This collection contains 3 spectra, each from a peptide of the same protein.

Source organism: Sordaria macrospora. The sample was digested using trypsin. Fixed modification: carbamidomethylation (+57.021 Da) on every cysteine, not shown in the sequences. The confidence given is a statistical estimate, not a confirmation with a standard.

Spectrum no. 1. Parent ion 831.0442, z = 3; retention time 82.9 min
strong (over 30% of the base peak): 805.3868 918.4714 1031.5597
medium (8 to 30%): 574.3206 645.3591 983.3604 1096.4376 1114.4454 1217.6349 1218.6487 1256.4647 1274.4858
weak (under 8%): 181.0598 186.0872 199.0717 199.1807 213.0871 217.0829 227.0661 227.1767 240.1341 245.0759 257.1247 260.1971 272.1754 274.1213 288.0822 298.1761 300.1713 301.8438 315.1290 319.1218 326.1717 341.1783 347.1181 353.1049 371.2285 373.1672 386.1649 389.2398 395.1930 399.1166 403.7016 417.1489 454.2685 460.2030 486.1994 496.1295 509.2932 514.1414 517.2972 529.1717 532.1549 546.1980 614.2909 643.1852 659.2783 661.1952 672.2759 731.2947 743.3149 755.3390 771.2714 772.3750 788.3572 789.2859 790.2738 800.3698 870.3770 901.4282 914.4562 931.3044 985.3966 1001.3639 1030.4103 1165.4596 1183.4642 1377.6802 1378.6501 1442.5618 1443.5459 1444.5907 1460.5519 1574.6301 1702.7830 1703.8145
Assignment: EDGDDEKPDICWLLCAGQELK, 0.99
Peaks accounted for:
m/z 918.47: y8
m/z 805.39: y7
m/z 1031.56: y9
m/z 645.36: y6
m/z 574.32: y5
m/z 1274.49: b11
m/z 1256.46: b11-H2O
m/z 1096.44: b10-H2O
m/z 1218.65: y10 isotope
m/z 1217.63: y10
m/z 1114.45: b10
m/z 983.36: b9-H2O
m/z 514.14: b5-H2O
m/z 1443.55: b12-NH3
m/z 486.20: int(PDIC)
m/z 227.07: b2-H2O
m/z 326.17: int(PDI)
m/z 1460.55: b12
m/z 245.08: b2
m/z 788.36: y7-NH3
m/z 213.09: int(PD)
m/z 260.20: y2
m/z 643.19: b6-H2O
m/z 319.12: int(CW-CO)
m/z 389.24: y3
m/z 371.23: y3-H2O
m/z 399.12: b4-H2O
m/z 347.12: int(CW)
m/z 272.18: int(WL-CO)
m/z 460.20: int(ICW)
m/z 789.29: b7
m/z 315.13: int(GQE)
m/z 199.18: int(LL-CO)
m/z 274.12: int(IC)
m/z 1001.36: b9
m/z 517.30: y4
m/z 454.27: int(KPDI)
m/z 300.17: int(WL)
m/z 386.16: int(AGQE)
m/z 661.20: b6
m/z 1442.56: b12-H2O
m/z 771.27: b7-H2O
m/z 1377.68: y11
m/z 532.15: b5
m/z 217.08: a2
m/z 186.09: int(GQ)
m/z 288.08: int(DGD)
m/z 227.18: int(LL)
m/z 257.12: int(AGQ)

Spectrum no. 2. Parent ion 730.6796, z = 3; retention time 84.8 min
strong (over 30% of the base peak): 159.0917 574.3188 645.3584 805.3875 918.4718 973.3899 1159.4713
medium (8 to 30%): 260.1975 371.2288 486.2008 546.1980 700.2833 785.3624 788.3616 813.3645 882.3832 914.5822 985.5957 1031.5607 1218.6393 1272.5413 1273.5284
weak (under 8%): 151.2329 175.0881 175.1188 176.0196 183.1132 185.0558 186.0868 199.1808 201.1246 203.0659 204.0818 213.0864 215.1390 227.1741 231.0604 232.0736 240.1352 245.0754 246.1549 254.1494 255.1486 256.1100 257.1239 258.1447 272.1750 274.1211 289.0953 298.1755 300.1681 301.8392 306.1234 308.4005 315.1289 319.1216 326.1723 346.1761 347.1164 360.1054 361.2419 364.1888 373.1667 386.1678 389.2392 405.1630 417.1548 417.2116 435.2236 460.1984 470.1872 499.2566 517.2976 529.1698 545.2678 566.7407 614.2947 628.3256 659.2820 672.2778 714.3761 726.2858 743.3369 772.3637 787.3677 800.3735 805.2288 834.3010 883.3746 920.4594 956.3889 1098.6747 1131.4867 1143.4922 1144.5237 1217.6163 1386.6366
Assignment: DDEKPDICWLLCAGQELK, 0.99
Peaks accounted for:
m/z 918.47: y8
m/z 805.39: y7
m/z 159.09: imm(W)
m/z 973.39: b8
m/z 1159.47: b9
m/z 645.36: y6
m/z 574.32: y5
m/z 813.36: b7
m/z 1031.56: y9
m/z 486.20: int(PDIC)
m/z 788.36: y7-NH3
m/z 260.20: y2
m/z 1272.54: b10
m/z 785.36: a7
m/z 700.28: b6
m/z 371.23: y3-H2O
m/z 347.12: int(CW)
m/z 1217.62: y10
m/z 274.12: int(IC)
m/z 231.06: b2
m/z 213.09: int(PD)
m/z 787.37: y7-H2O
m/z 186.09: int(GQ)
m/z 389.24: y3
m/z 199.18: int(LL-CO)
m/z 460.20: int(ICW)
m/z 672.28: int(PDICW)
m/z 315.13: int(GQE)
m/z 203.07: a2
m/z 272.18: int(WL-CO)
m/z 417.15: int(CAGQ)
m/z 326.17: int(PDI)
m/z 386.17: int(AGQE)
m/z 319.12: int(CW-CO)
m/z 300.17: int(WL)
m/z 517.30: y4
m/z 360.11: b3
m/z 628.33: y6-NH3
m/z 240.14: int(EK-H2O)
m/z 289.10: int(CAG)
m/z 258.14: int(EK)
m/z 245.08: int(DE)
m/z 204.08: int(CA-CO)
m/z 227.17: int(LL)
m/z 470.19: b4-H2O
m/z 232.07: int(CA)
m/z 257.12: int(AGQ)

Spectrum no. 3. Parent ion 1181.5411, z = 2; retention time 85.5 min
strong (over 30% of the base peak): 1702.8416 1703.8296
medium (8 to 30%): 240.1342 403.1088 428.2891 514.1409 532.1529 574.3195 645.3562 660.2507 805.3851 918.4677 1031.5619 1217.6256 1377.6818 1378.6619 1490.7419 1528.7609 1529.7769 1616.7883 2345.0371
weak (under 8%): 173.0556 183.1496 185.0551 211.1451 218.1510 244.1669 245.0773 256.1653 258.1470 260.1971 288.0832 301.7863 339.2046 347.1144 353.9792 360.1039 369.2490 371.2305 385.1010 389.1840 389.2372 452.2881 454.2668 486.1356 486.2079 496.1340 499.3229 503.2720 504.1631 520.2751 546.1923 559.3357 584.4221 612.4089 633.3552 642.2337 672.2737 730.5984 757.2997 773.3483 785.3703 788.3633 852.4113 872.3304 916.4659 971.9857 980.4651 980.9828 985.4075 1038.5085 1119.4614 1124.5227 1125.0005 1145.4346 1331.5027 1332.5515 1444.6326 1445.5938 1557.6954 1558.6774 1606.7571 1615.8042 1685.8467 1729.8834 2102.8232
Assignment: DGDDEKPDICWLLCAGQELK, 0.99
Peaks accounted for:
m/z 1702.84: y14
m/z 532.15: b5
m/z 805.39: y7
m/z 918.47: y8
m/z 1031.56: y9
m/z 403.11: b4
m/z 574.32: y5
m/z 240.13: int(EK-H2O)
m/z 1377.68: y11
m/z 1217.63: y10
m/z 645.36: y6
m/z 1490.74: y12
m/z 514.14: b5-H2O
m/z 660.25: b6
m/z 260.20: y2
m/z 245.08: int(DE)
m/z 985.41: b9
m/z 288.08: b3
m/z 1444.63: b12
m/z 1557.70: b13
m/z 971.99: y16-NH3++
m/z 385.10: b4-H2O
m/z 872.33: b8
m/z 785.37: int(PDICWL)
m/z 642.23: b6-H2O
m/z 1145.43: b10
m/z 371.23: y3-H2O
m/z 360.10: int(DDE)
m/z 173.06: b2
m/z 1331.50: b11
m/z 389.24: y3
m/z 788.36: y7-NH3
m/z 258.15: int(EK)
m/z 757.30: b7
m/z 454.27: int(KPDI)
m/z 347.11: int(CW)

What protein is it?
Uncharacterized protein (SMACR_05197, A0A8S8ZSJ1).

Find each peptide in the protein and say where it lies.
EDGDDEKPDICWLLCAGQELK (73-93), DGDDEKPDICWLLCAGQELK (74-93), DDEKPDICWLLCAGQELK (76-93).

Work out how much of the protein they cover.
21 of 120 residues, which is 18%.